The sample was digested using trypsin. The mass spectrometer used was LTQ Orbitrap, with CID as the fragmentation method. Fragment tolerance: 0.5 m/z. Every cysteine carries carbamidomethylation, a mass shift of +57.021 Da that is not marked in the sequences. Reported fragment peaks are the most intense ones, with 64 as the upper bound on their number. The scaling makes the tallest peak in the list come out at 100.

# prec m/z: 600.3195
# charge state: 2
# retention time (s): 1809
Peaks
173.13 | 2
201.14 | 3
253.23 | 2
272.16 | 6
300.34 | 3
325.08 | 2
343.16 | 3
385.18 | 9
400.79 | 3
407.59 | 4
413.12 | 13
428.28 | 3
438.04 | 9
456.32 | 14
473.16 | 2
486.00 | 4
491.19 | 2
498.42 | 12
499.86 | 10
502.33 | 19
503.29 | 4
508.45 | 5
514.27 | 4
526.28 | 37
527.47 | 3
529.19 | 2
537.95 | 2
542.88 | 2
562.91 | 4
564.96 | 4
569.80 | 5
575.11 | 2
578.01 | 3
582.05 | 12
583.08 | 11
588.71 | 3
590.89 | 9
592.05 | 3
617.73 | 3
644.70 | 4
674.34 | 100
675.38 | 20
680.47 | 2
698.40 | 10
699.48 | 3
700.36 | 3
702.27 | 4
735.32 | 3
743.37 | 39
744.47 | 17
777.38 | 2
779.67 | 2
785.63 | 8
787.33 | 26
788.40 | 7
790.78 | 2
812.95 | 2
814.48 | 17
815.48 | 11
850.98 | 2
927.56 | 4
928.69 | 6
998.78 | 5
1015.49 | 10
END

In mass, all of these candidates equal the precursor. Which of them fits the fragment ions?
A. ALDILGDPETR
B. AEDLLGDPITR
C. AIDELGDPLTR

Answer: A (ALDILGDPETR). Series b and y, matched ions: 12 for A, 4 for B and 5 for C.

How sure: firm, 99%
Peaks accounted for: a3 272.16 | a4 385.18 | b4 413.12 | y4 502.33 | y4 isotope 503.29 | b5 526.28 | b5 isotope 527.47 | y6 674.34 | y6 isotope 675.38 | b7-H2O 680.47 | b7 698.40 | b7 isotope 699.48 | b8-H2O 777.38 | y7 787.33 | y7 isotope 788.40 | y9 1015.49